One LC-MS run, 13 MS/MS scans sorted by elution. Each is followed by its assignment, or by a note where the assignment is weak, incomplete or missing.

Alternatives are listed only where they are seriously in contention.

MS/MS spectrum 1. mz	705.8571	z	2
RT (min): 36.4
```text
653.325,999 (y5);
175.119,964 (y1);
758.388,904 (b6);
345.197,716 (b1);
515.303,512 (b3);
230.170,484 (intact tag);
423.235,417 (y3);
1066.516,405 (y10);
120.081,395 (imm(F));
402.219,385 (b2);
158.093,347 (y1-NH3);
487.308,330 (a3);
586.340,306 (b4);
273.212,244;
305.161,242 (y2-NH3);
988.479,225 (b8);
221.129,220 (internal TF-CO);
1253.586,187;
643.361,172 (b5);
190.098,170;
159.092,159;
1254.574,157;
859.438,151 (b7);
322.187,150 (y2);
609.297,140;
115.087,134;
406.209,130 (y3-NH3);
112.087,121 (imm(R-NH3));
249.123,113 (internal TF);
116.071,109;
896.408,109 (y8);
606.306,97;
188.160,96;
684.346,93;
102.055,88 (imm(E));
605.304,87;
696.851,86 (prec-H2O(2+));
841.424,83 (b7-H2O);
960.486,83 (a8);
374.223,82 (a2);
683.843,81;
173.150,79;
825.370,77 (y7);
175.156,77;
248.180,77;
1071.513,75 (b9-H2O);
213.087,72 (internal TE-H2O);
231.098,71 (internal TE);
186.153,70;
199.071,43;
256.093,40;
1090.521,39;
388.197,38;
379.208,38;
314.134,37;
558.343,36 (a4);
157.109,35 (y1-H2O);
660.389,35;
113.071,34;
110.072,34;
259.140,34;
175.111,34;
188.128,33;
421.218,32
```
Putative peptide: [+229.1629]-N[+0.9840]GLAGDTETFR
Chance of being right: 99%
Other candidates: nothing close
Mods: a TMT 6/10/11-plex tag on the N-terminus and deamidation on N1; Theoretical neutral mass: 1409.6990 Da; Protein: Chondroitin sulfate proteoglycan 4 (Cspg4, Q8VHY0); Organism: Mus musculus

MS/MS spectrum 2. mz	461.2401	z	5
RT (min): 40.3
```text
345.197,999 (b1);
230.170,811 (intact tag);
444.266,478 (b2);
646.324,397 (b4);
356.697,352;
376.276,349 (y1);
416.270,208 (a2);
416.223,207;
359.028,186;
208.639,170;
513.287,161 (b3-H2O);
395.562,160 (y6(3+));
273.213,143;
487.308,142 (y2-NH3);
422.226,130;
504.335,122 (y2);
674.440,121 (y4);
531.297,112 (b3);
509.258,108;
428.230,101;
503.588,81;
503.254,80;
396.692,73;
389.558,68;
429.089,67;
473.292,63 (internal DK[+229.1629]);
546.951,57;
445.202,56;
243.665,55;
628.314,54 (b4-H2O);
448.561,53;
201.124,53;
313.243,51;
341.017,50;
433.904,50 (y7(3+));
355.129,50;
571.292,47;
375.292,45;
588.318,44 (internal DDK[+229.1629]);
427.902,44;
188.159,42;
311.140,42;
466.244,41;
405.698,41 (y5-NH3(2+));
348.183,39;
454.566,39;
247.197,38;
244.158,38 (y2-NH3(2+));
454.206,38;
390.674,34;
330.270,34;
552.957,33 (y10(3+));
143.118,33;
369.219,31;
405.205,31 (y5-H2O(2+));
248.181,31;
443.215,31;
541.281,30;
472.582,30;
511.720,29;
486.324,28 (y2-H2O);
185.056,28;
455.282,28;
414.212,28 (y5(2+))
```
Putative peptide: [+229.1629]-DVSDIEDDK[+229.1629]DGIQK[+229.1629], carrying a calcium ion in place of two protons (+37.947 Da) at an undetermined site
Chance of being right: 90%
Other candidates: nothing close
Protein: Hexokinase-2 (Hk2, O08528); Organism: Mus musculus

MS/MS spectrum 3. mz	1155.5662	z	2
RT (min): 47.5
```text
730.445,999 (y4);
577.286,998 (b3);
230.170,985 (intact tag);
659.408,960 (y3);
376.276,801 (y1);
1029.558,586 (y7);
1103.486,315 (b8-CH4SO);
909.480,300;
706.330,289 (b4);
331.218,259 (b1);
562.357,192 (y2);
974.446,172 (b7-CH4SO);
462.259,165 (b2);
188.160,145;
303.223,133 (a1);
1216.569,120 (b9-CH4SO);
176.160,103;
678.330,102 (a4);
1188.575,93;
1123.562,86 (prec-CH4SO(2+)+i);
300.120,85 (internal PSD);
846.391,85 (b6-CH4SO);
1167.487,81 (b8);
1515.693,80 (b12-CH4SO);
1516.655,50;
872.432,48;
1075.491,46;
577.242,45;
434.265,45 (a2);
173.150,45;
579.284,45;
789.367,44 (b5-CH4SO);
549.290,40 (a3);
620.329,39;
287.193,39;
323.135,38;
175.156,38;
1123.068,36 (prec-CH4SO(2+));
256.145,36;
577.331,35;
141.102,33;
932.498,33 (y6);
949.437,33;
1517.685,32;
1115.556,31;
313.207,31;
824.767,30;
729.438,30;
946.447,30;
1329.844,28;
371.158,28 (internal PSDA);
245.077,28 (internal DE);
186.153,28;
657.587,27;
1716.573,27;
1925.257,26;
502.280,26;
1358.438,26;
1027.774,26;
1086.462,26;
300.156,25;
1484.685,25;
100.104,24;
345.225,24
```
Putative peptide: [+229.1629]-TMDEM[+15.9949]GQEIPSDAPWK[+229.1629] at M+1
Chance of being right: 99%
Other candidates: nothing close
Mods: a TMT 6/10/11-plex tag on the N-terminus, oxidation on M5 and a TMT 6/10/11-plex tag on K16; Theoretical neutral mass: 2308.1121 Da; Protein: Amine oxidase [flavin-containing] B (Maob, Q8BW75); Organism: Mus musculus

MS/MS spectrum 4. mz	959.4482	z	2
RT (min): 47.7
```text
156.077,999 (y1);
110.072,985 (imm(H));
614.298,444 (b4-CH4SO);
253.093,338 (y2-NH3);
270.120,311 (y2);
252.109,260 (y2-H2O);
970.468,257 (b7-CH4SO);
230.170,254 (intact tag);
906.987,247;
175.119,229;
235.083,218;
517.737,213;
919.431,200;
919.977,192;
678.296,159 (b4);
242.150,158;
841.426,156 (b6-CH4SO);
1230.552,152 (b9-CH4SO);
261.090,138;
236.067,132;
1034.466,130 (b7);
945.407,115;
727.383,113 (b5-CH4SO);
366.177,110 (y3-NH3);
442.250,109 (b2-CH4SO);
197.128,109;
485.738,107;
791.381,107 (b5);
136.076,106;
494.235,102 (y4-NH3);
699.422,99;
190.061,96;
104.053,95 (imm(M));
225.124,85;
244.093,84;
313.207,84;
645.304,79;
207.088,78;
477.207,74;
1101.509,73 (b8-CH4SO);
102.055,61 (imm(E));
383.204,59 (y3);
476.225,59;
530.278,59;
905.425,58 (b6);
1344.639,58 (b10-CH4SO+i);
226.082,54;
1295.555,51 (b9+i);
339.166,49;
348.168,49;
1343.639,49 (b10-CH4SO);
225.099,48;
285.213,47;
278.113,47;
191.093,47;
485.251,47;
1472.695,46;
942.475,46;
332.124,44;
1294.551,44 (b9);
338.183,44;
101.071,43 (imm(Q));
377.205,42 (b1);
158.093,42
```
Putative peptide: [+229.1629]-M[+15.9949]EGDLNEMEIQLNH
Chance of being right: 99%
Other candidates: nothing close
Mods: a TMT 6/10/11-plex tag on the N-terminus and oxidation on M1; Theoretical neutral mass: 1916.8811 Da

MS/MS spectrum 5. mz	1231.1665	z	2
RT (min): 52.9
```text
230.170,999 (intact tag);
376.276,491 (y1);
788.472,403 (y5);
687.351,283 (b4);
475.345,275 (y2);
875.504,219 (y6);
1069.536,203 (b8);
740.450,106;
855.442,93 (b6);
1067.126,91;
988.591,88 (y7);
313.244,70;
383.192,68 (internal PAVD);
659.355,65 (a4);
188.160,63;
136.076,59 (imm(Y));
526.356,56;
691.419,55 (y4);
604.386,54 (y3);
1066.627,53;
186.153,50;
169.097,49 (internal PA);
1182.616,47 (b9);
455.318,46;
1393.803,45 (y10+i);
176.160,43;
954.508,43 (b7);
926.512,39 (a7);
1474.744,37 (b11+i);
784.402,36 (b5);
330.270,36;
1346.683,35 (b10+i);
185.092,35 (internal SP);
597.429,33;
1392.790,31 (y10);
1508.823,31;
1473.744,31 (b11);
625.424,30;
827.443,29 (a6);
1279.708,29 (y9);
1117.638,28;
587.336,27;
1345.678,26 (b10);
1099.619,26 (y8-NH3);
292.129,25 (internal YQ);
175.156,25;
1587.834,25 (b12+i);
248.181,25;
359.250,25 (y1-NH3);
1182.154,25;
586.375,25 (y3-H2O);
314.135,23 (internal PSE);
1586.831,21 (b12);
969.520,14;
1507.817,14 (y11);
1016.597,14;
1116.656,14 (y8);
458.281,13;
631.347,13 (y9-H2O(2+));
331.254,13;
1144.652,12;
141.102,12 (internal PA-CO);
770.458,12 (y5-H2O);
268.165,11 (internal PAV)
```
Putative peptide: [+229.1629]-GGDK[+100.0160]PAVDLYQLSPSEVK[+229.1629]
Chance of being right: 90%
Other candidates: nothing close
Mods: a TMT 6/10/11-plex tag on the N-terminus, succinylation on K4 and a TMT 6/10/11-plex tag on K18; Theoretical neutral mass: 2460.3154 Da; Protein: Phosphorylase b kinase regulatory subunit beta (Phkb, Q7TSH2); Organism: Mus musculus

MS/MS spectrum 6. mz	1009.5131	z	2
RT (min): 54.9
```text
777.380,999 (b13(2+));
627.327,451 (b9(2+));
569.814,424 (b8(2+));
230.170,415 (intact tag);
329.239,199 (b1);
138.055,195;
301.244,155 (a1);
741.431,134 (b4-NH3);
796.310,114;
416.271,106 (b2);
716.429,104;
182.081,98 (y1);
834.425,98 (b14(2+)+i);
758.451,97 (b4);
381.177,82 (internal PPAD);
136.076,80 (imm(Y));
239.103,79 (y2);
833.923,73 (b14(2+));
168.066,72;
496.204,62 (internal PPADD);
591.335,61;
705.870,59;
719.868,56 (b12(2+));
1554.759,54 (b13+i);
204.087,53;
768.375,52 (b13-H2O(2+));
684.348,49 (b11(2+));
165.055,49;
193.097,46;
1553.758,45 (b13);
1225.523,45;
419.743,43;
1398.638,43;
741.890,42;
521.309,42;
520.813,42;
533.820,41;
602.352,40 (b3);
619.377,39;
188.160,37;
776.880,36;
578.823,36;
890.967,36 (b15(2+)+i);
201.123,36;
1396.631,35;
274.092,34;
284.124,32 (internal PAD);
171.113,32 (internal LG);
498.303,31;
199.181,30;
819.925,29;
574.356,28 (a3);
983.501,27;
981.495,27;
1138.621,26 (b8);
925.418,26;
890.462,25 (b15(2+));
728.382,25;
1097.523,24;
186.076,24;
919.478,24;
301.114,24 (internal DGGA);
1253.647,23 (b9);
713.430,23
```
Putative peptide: [+229.1629]-VSWRPPADDGGADILGY
Chance of being right: 99%
Other candidates: nothing close
Mods: a TMT 6/10/11-plex tag on the N-terminus; Theoretical neutral mass: 2017.0108 Da; Protein: Titin (Ttn, A2ASS6); Organism: Mus musculus

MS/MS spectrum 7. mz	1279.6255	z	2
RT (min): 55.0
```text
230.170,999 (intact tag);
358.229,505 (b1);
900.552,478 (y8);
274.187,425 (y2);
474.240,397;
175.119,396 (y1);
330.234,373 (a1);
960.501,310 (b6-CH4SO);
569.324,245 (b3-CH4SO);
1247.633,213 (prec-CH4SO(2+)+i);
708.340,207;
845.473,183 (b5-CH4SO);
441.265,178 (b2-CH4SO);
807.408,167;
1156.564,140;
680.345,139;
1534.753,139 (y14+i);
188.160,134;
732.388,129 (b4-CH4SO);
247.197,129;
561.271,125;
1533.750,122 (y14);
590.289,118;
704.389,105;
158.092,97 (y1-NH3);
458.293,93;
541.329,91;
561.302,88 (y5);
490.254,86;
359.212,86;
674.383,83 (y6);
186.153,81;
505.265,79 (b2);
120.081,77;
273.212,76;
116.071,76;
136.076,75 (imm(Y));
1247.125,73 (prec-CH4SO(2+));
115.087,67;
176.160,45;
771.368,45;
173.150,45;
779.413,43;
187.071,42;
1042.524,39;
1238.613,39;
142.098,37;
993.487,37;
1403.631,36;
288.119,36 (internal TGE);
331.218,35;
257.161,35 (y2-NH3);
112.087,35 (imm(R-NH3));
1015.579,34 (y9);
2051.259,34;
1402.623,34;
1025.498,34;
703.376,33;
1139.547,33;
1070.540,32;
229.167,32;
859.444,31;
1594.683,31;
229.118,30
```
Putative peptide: [+229.1629]-QM[+15.9949]QYLDSMNGEDLLLTGEVR at M+1
Chance of being right: 60%
Other candidates: [+229.1629]-QM[+15.9949]QYLDSMN[+0.9840]GEDLLLTGEVR (15%); [+229.1629]-QM[+15.9949]Q[+0.9840]YLDSMNGEDLLLTGEVR (10%)
Protein: Ubiquinol-cytochrome c reductase complex assembly factor 1 (Uqcc1, Q9CWU6); Organism: Mus musculus

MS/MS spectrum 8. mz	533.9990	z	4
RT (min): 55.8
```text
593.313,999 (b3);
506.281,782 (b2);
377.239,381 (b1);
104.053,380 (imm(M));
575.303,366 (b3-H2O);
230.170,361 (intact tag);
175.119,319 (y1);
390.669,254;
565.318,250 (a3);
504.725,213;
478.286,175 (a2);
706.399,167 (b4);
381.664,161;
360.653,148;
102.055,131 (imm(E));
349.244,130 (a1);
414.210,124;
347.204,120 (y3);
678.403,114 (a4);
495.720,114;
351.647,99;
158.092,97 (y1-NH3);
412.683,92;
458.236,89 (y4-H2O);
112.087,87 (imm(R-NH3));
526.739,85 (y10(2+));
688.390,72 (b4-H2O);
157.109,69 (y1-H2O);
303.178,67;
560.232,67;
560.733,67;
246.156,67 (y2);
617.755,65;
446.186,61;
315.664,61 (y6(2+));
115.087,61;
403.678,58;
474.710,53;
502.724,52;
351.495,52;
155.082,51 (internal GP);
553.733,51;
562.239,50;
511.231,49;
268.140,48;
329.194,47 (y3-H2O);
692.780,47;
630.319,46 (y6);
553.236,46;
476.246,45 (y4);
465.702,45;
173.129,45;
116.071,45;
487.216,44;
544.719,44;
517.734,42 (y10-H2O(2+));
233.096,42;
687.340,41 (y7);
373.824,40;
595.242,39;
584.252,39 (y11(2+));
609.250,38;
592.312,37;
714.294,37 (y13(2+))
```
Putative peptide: [+229.1629]-FESIMEDVEVGPGETAR and a calcium ion in place of two protons (+37.947 Da), position not fixed by the fragments
Chance of being right: 90%
Other candidates: nothing close
Protein: Striated muscle-specific serine/threonine-protein kinase (Speg, Q62407); Organism: Mus musculus

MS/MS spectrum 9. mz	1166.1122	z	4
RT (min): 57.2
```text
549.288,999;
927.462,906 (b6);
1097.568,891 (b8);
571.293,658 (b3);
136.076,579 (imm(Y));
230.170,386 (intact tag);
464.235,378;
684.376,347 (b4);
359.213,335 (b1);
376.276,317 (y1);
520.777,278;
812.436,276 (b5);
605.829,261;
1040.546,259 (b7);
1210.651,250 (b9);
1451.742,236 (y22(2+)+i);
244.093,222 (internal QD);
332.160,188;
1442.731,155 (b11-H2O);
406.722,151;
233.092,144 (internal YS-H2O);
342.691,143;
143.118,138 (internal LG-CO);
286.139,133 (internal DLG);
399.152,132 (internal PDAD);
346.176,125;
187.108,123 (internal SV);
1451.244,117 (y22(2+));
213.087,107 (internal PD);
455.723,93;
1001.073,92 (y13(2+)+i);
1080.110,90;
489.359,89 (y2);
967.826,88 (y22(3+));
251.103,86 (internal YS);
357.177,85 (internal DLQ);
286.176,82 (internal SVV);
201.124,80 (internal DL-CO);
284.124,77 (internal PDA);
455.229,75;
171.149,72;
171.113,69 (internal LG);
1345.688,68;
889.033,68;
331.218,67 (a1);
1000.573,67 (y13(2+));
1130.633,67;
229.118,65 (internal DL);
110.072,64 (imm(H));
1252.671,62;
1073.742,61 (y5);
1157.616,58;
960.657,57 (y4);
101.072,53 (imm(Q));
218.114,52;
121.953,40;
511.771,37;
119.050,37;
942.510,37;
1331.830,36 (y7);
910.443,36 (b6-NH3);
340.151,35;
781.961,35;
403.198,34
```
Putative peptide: [+229.1629]-EPDLQDLGIYSVVVPDADEDTSASHTLTEEELNK[+229.1629]LK[+229.1629] at M+3
Chance of being right: 90%
Other candidates: nothing close
Mods: a TMT 6/10/11-plex tag on the N-terminus, a TMT 6/10/11-plex tag on K34 and a TMT 6/10/11-plex tag on K36; Theoretical neutral mass: 4657.4107 Da; Protein: Myomesin-3 (Myom3, A2ABU4); Organism: Mus musculus

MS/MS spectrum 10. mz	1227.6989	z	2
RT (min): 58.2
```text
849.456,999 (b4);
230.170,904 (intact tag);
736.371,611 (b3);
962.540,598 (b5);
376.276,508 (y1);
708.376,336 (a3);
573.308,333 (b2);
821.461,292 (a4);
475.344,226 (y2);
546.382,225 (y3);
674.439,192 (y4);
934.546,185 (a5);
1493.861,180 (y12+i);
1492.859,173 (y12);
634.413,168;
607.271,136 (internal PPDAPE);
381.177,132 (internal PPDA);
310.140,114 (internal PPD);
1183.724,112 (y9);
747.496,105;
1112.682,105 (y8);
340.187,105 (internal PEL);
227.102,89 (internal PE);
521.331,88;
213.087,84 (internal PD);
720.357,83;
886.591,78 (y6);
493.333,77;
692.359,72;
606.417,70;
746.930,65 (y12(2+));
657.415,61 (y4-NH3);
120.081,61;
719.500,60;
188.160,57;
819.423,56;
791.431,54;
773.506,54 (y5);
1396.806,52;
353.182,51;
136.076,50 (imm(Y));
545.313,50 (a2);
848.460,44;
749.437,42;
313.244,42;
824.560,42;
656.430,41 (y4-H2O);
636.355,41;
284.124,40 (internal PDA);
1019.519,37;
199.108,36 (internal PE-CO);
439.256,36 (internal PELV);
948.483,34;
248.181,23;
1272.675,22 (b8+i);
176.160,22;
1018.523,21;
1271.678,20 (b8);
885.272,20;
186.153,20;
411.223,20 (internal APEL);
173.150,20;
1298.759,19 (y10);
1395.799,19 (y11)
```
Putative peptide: [+229.1629]-DK[+100.0160]YLLPPDAPELVQAVK[+229.1629]
Chance of being right: 90%
Other candidates: nothing close
Mods: a TMT 6/10/11-plex tag on the N-terminus, succinylation on K2 and a TMT 6/10/11-plex tag on K17; Theoretical neutral mass: 2453.3823 Da

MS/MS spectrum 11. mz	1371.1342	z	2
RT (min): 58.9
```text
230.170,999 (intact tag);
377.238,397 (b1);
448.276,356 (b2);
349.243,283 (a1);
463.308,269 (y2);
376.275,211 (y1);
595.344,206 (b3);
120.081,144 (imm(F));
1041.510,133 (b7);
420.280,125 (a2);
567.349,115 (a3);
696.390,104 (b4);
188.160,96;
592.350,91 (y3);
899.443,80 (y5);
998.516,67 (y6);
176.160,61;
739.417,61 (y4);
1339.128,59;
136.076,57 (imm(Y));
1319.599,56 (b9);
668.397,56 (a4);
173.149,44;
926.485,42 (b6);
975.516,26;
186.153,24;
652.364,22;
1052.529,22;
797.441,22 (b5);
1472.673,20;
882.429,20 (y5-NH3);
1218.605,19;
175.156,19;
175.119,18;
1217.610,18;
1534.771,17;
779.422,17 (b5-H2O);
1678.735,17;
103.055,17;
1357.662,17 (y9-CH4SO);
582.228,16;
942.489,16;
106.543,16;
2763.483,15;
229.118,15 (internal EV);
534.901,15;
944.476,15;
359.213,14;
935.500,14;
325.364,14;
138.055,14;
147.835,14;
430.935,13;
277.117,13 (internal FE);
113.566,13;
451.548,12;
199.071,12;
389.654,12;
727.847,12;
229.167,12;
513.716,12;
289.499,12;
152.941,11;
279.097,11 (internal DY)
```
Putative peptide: [+229.1629]-FAFTTEDYDM[+15.9949]FEVC[+57.0215]FESK[+229.1629] at M+1
Chance of being right: 99%
Other candidates: nothing close
Mods: a TMT 6/10/11-plex tag on the N-terminus, oxidation on M10, carbamidomethylation on C14 and a TMT 6/10/11-plex tag on K18; Theoretical neutral mass: 2739.2490 Da; Protein: Transmembrane emp24 domain-containing protein 10 (Tmed10, Q9D1D4); Organism: Mus musculus

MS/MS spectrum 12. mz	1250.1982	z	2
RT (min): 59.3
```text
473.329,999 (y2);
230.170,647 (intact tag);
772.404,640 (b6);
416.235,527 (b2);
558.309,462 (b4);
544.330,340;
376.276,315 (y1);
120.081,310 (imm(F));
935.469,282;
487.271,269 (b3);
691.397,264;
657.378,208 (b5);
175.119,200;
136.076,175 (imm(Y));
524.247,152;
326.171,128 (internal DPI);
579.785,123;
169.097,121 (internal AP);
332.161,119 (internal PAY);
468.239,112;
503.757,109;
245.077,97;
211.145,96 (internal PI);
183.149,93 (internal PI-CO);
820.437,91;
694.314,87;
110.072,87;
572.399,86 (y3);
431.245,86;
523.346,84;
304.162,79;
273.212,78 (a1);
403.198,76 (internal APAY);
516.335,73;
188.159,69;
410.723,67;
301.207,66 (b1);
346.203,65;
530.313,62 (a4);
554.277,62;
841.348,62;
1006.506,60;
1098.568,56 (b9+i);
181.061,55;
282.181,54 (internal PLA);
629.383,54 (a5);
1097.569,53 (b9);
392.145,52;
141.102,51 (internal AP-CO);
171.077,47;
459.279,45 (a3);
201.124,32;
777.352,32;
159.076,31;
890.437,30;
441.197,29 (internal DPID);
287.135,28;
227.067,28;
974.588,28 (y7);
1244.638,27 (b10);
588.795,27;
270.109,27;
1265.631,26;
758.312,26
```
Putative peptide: [+229.1629]-ADAAVDPIDFPLAPAYAVPK[+229.1629]
Chance of being right: 99%
Other candidates: nothing close
Mods: a TMT 6/10/11-plex tag on the N-terminus and a TMT 6/10/11-plex tag on K20; Theoretical neutral mass: 2498.3827 Da; Protein: Acetyl-CoA acetyltransferase, mitochondrial (Acat1, Q8QZT1); Organism: Mus musculus

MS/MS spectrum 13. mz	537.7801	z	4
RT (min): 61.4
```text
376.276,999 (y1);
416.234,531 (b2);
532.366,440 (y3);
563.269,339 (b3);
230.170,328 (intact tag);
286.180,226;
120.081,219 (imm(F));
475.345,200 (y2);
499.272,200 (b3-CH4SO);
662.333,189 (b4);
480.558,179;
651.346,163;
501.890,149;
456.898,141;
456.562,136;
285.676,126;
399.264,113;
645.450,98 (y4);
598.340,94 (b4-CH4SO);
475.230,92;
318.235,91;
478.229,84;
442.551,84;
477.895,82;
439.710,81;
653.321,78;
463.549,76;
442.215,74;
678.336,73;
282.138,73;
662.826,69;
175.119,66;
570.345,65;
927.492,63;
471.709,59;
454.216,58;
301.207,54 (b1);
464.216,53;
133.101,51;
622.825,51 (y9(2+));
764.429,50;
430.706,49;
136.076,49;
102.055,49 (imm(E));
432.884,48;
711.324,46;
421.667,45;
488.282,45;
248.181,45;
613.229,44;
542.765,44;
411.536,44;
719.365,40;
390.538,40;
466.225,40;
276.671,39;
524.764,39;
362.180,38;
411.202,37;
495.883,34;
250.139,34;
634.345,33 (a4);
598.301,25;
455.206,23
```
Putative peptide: [+229.1629]-ADM[+15.9949]VIEAVFEDLGVK[+229.1629] + a potassium ion in place of a proton (+37.956 Da) (site open)
Chance of being right: 90%
Other candidates: nothing close
Protein: Trifunctional enzyme subunit alpha, mitochondrial (Hadha, Q8BMS1); Organism: Mus musculus

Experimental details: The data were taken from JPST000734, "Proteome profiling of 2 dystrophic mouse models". organism=Mus musculus. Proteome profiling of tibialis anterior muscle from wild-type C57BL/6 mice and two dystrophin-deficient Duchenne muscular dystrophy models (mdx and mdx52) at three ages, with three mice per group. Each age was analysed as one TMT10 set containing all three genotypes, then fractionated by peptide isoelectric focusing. Recorded for this sample: strain: C57BL/6 background; material: tibialis anterior muscle; health: mixed: healthy and Duchenne muscular dystrophy models; multiplexed genotypes: wild type, mdx, mdx52 (3 mice each); fraction: IEF fraction 10. The proteins underwent trypsin digestion. Recorded with HCD fragmentation (instrument: Q Exactive).